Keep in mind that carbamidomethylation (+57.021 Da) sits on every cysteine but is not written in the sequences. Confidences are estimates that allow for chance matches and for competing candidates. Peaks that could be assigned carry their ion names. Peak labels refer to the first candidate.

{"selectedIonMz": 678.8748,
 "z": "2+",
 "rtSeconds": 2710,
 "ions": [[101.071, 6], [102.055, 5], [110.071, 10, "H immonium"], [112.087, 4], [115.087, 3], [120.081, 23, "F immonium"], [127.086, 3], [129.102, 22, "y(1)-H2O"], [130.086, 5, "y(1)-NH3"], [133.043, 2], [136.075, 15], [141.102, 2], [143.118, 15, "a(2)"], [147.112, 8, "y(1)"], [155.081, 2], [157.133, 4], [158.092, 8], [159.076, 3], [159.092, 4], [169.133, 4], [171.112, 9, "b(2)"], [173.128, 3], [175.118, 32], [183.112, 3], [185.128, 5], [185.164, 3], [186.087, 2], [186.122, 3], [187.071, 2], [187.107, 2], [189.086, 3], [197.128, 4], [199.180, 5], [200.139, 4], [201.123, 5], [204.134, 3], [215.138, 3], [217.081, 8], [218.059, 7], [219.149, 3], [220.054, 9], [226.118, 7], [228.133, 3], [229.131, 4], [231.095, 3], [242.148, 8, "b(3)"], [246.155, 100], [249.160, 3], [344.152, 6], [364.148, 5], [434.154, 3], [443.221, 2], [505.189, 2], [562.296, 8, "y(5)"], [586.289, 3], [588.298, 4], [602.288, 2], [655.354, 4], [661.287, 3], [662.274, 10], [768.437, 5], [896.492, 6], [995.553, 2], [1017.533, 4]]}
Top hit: GIAVGIFHPGFNK, probability 0.90
PTMs: none | Molecular formula: C65H97N17O15 | Monoisotopic mass: 1355.7350 Da | Matched intensity: 24% | Source protein: Short-chain dehydrogenase (PTTT1_LOCUS43901, A0A8J9SCX4) | Position in protein: 100-112 | Organism: Phaeodactylum tricornutum | Precursor neutral mass: 1355.735 Da | Residues whose order the peaks leave open: G1-I2, V4-H8, P9-N12

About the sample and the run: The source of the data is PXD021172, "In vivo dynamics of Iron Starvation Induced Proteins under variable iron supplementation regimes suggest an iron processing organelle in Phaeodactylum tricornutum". Origin (species): Phaeodactylum tricornutum. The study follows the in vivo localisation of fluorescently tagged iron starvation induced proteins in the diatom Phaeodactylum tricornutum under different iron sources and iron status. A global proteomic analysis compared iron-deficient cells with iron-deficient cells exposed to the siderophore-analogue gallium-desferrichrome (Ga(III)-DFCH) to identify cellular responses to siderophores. Experimental condition: material: cells. Protease for the digest: trypsin. The spectra were recorded on Q Exactive Plus.